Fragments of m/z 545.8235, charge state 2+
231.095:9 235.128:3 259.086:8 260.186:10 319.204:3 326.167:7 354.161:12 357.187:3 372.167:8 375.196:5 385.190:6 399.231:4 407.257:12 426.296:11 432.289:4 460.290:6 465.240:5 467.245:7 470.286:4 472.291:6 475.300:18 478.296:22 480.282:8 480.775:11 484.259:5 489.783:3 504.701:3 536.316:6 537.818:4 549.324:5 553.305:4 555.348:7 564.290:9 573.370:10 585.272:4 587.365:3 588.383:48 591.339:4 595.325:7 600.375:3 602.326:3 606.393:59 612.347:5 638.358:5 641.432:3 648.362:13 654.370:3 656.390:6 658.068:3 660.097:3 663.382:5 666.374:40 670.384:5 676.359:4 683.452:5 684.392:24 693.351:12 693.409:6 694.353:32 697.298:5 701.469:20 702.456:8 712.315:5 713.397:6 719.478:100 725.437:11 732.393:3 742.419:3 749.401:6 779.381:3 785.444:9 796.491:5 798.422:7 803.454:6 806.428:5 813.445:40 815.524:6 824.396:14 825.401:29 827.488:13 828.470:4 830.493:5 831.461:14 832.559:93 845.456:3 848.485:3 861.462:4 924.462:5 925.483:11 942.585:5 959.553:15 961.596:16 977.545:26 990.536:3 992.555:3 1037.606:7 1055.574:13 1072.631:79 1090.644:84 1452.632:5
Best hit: EEILKAFKL [99%]
Bonds covered: 8 of 8; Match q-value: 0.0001; Measured neutral mass: 1089.632 Da; Residues whose order the peaks leave open: none
Marked peaks:
a2: 231.095
b2: 259.086
y2: 260.186
b3-H2O: 354.161
b3: 372.167
y3: 407.257
y4-H2O: 460.290
b4-H2O: 467.245
y8-H2O^2: 472.291
internal KAFK: 475.300
y4: 478.296
b8^2: 480.282
b5-H2O: 595.325
y5: 606.393
a6: 656.390
b6-H2O: 666.374
b6: 684.392
y6-NH3: 702.456
y6: 719.478
a7: 803.454
b7-H2O: 813.445
y7-NH3: 815.524
b7: 831.461
y7: 832.559
b8: 959.553
y8: 961.596
precursor: 1090.644

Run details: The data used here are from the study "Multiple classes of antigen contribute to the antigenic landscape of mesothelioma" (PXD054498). The sample was obtained from Homo sapiens. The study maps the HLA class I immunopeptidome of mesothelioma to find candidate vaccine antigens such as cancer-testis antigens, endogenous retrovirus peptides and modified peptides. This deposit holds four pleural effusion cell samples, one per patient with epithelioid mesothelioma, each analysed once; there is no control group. The sample: material: pleural effusion cells; clinical group: epithelioid malignant pleural mesothelioma; extract: HLA class I peptides (W6/32 immunoprecipitation). No enzymatic digestion preceded the measurement of these peptides. What were the spectra measured on? Bruker Daltonics timsTOF series.